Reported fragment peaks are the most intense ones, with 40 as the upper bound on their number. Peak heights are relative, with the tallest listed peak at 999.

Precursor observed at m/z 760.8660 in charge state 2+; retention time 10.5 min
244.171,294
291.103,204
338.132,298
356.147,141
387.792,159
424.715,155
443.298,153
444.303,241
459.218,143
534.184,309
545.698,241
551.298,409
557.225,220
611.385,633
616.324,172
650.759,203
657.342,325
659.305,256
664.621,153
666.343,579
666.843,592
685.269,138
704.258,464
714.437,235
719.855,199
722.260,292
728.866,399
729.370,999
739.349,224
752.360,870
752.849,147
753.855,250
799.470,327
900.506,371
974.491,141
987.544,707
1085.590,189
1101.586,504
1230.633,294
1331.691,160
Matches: {"[Acetyl]-M[Oxidation]TENSTSTPAAKPK": 0.99}
Chemical formula: C62H105N17O25S | Matched intensity: 60% | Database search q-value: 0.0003 | Taxon: Sus scrofa | Residues the ladder does not order: S7-T8, P9-A10, A11-K14
Identified fragments: y4 at 443.298 | y6 at 611.385 | y8 at 799.470 | y9 at 900.506 | y10 at 987.544 | y11 at 1101.586 | y11++ at 551.298 | y12 at 1230.633 | y13 at 1331.691 | y13++ at 666.343 | b2 at 291.103 | b4 at 534.184 | b6 at 722.260 | y13-H2O++ at 657.342 | b3-CH4SO at 356.147 | b6-H2O at 704.258 | precursor-CH4SO++ at 728.866 | precursor-NH3++ at 752.360 | y13++ iso1 at 666.843

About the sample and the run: Species sampled: Sus scrofa domesticus. Sample conditions: strain: WSL (wild boar lung cell line); material: cells; genotype: overexpression of ASFV pI73R-GFP. Cleaved with trypsin. Instrument used: timsTOF Pro.